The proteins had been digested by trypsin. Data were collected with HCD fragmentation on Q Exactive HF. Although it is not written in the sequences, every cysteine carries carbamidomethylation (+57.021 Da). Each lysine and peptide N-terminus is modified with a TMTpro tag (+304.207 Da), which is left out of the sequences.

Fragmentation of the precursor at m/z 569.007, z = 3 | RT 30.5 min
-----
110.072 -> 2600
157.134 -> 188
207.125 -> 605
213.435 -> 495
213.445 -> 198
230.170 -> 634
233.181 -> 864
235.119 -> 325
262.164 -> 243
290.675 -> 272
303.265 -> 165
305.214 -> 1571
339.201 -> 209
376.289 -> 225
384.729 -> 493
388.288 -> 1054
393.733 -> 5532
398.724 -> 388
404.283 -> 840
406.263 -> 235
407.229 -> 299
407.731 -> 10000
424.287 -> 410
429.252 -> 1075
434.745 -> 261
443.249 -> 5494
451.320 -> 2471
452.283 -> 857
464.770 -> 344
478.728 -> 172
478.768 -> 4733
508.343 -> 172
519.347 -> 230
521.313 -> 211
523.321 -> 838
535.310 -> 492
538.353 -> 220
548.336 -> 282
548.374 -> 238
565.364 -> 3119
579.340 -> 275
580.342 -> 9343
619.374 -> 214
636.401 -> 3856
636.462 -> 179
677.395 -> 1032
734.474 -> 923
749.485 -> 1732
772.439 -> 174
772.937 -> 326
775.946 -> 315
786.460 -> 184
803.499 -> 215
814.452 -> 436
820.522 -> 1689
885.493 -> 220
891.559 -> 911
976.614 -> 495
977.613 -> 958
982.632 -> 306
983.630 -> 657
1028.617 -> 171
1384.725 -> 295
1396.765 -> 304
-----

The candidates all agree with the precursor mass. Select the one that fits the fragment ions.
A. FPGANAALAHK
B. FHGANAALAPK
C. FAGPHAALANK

FAGPHAALANK (C).

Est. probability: 99%
Fragment matches: 110.072 (immonium H), 207.125 (int. PH-28), 235.119 (int. PH), 305.214 (tag ion), 398.724 (b5-18(2+)), 407.731 (b5(2+)), 424.287 (a1), 443.249 (b6(2+)), 451.320 (y1), 452.283 (b1), 478.768 (b7(2+)), 523.321 (b2), 535.310 (b8(2+)), 548.336 (y2-17), 565.364 (y2), 580.342 (b3), 619.374 (y3-17), 636.401 (y3), 677.395 (b4), 749.485 (y4), 786.460 (a5), 803.499 (y5-17), 814.452 (b5), 820.522 (y5), 885.493 (b6), 891.559 (y6), 1028.617 (y7)